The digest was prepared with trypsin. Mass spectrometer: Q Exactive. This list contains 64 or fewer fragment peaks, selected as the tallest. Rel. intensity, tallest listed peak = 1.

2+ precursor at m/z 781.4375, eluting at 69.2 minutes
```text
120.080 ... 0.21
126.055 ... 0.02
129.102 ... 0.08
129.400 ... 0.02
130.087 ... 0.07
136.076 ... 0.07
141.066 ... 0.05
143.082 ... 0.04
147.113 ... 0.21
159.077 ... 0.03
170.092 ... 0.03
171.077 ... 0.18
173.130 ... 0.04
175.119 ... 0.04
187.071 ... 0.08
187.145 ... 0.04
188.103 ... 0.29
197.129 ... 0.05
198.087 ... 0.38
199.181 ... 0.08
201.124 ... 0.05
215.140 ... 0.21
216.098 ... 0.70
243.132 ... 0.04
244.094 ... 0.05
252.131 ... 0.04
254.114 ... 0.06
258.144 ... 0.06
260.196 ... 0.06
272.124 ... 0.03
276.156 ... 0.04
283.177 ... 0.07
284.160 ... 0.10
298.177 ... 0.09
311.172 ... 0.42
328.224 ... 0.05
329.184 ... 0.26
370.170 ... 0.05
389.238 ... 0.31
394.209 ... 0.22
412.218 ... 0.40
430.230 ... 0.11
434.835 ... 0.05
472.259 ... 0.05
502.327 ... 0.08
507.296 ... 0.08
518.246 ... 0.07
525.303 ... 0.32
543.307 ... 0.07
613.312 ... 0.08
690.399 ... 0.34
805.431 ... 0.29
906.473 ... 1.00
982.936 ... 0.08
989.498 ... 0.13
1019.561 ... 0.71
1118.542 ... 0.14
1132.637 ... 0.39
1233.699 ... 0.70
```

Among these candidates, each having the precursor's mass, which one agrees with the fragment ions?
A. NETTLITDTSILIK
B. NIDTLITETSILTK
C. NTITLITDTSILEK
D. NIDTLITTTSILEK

NTITLITDTSILEK, candidate C. Count the b and y ions that match: 3 for A, 1 for B, 14 for C and 5 for D.

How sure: 99%
Assignments:
m/z 129.102: y1-H2O
m/z 130.087: y1-NH3
m/z 147.113: y1
m/z 173.130: int. SI-CO
m/z 187.145: int. TI-CO
m/z 188.103: a2
m/z 197.129: int. TI-H2O
m/z 198.087: b2-H2O
m/z 201.124: int. SI
m/z 215.140: int. TI
m/z 216.098: b2
m/z 243.132: int. LE
m/z 258.144: y2-H2O
m/z 276.156: y2
m/z 311.172: b3-H2O
m/z 328.224: int. ITL
m/z 329.184: b3
m/z 389.238: y3
m/z 394.209: y7-H2O++
m/z 412.218: b4-H2O
m/z 430.230: b4
m/z 502.327: y4
m/z 525.303: b5-H2O
m/z 543.307: b5
m/z 690.399: y6
m/z 805.431: y7
m/z 906.473: y8
m/z 1019.561: y9
m/z 1132.637: y10
m/z 1233.699: y11